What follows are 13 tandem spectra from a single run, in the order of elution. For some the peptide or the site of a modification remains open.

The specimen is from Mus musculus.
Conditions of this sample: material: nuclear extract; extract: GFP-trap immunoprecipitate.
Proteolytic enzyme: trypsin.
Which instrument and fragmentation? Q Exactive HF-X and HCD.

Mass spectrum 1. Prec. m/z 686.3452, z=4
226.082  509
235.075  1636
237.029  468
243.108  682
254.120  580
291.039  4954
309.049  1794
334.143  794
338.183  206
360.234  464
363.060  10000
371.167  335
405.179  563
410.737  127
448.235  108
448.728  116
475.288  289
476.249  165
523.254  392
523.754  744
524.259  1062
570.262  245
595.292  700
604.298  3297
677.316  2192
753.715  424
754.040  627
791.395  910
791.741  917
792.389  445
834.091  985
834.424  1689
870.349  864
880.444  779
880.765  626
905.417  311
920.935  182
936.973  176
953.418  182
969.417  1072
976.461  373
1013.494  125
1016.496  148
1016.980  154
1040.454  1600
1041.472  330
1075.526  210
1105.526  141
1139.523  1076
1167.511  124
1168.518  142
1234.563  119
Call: NQQIARPSQEEKVEEKEEDKAEK, 0.90
Mods: none
Formula: C113H188N34O45
Precursor error: +1.8 ppm
Matched intensity: 13%
Neutral mass: 2741.352 Da
Order not shown by the fragments: N1-Q2, A5-R6, P7-S8, Q9-V13, E15-D19, K20-K23
Fragment ions: y4 (475.288), y9 (1105.526), y10 (1234.563), y17++ (1016.496), y19+++ (753.715), y20+++ (791.395), y21+++ (834.091), b2 (243.108), b3 (371.167), b8++ (448.235), b2-NH3 (226.082), y21+++ M+1 (834.424)
Likely also present: SM[+15.9949]VAVM[+15.9949]DSDTTGK/2 at m/z 687.30, with b2 (235.075), b3 (334.143), b4 (405.179), y8 (870.349), y9 (969.417), y10 (1040.454), y11 (1139.523)

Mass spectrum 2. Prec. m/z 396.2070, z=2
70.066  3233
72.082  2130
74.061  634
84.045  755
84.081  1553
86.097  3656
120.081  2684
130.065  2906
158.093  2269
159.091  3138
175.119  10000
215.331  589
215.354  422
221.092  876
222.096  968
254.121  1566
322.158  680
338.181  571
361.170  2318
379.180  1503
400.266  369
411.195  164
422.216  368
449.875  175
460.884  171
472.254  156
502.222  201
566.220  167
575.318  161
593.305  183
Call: no reliable match
Neutral mass: 790.399 Da

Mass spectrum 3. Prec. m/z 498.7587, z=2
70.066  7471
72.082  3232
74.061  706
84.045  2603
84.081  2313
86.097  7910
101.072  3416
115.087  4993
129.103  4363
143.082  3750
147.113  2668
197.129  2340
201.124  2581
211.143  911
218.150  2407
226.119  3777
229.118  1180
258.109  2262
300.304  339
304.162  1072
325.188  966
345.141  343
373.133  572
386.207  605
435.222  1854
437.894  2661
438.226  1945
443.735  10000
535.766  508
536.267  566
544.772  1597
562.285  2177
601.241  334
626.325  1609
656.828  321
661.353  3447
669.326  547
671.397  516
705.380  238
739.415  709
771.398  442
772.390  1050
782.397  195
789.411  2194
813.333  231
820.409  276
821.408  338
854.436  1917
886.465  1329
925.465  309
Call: unidentified
Neutral mass: 995.503 Da

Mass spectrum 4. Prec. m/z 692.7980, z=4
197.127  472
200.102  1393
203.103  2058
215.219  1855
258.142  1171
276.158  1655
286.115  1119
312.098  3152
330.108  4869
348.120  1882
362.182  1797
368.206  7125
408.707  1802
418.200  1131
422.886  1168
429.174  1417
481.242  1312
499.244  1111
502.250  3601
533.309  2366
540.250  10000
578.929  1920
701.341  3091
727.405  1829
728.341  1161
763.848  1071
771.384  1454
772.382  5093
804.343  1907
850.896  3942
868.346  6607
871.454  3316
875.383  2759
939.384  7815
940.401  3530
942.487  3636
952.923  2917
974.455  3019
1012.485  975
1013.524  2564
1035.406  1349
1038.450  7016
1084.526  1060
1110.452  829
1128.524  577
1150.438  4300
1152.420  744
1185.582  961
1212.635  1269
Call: DYSHSSSRDDYPSRGYGDRDGYGR, 0.60 / anything else, 0.40
Neutral mass: 2767.163 Da
Fragment ions: y6++ (362.182), y13++ (728.341), y14+++ (540.250), b9 (1035.406), b10 (1150.438), b3-H2O (348.120)

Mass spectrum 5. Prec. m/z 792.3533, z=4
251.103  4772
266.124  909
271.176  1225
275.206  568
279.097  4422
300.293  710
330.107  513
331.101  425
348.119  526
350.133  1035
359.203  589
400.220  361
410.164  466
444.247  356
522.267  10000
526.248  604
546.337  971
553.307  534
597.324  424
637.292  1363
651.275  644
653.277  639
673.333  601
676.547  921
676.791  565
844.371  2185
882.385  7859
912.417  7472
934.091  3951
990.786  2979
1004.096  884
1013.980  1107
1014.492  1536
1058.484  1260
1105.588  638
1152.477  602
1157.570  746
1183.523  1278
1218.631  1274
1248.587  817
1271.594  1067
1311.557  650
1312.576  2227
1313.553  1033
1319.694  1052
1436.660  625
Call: DYAPPPRDYTYRDYSHSSSRDDYPSR, 0.60 / anything else, 0.40
Neutral mass: 3165.384 Da
Fragment ions: y3 (359.203), y4 (522.267), y5 (637.292), b2 (279.097), b3 (350.133), b8 (912.417), b22+++ (882.385), y10-NH3 (1152.477), a2 (251.103)

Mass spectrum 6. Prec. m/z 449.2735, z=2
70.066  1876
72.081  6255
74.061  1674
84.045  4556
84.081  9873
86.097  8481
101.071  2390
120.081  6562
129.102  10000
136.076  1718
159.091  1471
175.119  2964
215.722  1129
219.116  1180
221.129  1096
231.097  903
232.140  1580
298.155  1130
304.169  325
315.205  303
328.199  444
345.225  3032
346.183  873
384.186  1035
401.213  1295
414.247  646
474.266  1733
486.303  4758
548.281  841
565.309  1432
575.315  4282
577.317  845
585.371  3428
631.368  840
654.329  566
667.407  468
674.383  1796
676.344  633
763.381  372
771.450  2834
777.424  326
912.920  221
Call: none found
Neutral mass: 896.532 Da

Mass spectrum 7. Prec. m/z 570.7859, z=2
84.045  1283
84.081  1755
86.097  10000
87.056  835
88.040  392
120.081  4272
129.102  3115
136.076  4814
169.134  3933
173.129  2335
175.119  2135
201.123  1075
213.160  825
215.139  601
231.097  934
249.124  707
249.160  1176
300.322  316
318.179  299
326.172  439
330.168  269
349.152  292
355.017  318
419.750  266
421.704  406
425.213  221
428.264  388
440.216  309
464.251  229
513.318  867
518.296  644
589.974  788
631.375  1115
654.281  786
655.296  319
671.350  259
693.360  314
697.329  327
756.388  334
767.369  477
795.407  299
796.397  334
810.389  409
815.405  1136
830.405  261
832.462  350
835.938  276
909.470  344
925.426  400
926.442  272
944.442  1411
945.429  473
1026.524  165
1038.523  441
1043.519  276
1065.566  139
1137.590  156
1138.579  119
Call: no peptide assigned
Neutral mass: 1139.557 Da

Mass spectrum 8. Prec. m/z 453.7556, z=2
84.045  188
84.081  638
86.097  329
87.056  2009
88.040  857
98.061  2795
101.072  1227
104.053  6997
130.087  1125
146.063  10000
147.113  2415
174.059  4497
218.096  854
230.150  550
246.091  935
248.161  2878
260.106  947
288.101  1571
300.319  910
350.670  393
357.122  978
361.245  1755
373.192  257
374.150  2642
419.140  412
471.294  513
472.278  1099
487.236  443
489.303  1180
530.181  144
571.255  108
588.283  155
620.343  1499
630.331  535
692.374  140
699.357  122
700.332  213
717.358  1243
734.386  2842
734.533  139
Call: unassigned
Neutral mass: 905.497 Da

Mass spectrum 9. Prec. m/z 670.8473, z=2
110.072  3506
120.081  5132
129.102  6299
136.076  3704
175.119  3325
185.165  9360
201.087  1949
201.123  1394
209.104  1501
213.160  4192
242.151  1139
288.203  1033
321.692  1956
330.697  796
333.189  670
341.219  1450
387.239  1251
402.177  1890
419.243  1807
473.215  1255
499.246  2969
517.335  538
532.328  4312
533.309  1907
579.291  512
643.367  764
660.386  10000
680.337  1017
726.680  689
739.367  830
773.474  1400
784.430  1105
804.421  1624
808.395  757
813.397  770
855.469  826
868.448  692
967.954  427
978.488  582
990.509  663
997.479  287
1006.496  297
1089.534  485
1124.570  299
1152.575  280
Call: unknown
Neutral mass: 1339.680 Da

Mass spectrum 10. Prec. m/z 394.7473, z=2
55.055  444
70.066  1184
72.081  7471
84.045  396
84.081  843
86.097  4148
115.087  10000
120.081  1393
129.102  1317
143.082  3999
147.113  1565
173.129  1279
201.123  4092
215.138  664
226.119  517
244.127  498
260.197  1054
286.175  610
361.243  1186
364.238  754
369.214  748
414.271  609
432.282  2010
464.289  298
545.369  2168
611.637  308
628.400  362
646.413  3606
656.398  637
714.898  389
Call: unknown
Neutral mass: 787.480 Da

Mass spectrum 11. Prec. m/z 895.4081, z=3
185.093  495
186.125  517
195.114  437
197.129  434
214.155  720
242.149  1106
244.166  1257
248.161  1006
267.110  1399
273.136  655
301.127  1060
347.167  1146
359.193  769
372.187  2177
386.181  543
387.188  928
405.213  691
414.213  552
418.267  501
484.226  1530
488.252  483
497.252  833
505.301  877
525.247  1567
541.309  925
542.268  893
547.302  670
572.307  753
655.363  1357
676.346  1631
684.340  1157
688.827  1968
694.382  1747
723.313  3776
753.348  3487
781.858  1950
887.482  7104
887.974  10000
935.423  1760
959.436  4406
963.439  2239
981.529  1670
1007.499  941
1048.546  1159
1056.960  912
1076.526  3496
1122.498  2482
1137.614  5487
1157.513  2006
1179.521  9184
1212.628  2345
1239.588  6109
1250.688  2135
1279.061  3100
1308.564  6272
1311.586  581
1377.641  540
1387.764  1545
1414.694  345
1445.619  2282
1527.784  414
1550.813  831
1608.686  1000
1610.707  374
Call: no reliable match
Neutral mass: 2683.202 Da

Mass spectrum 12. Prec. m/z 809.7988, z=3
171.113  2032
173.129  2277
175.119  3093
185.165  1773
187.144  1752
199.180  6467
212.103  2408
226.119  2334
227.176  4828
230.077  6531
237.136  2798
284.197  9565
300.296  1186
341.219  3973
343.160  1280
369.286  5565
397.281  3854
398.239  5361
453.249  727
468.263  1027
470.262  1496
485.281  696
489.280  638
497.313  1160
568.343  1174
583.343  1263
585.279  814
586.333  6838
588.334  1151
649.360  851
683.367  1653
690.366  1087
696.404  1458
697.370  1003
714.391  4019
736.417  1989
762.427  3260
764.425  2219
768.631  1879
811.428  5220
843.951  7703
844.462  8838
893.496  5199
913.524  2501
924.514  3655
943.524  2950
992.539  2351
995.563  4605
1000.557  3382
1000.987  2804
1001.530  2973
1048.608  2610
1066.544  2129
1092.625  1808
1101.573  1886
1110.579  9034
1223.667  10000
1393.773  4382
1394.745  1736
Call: GLAVAPASPGK[+14.0157]AQPPKPDRVTSLR, 0.30 / GLAVAPASPGKAQPPK[+14.0157]PDRVTSLR, 0.30 / anything else, 0.40
Neutral mass: 2426.375 Da
Fragment ions under the best match: y1 (175.119), y8 (943.524), y12 (1393.773), y17++ (924.514), b2 (171.113), b4 (341.219), b9 (764.425), b8-H2O (649.360)

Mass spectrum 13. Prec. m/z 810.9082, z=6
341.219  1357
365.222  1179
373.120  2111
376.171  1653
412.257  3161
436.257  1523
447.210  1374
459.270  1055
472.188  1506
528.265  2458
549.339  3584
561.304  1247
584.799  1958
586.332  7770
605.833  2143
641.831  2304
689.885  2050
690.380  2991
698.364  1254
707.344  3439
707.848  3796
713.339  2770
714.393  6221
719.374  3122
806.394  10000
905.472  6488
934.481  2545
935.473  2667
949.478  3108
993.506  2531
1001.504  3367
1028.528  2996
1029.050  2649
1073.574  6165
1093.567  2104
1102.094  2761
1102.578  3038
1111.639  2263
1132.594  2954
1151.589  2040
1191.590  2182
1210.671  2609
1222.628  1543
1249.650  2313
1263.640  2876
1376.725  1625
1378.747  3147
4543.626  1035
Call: not identified
Neutral mass: 4859.406 Da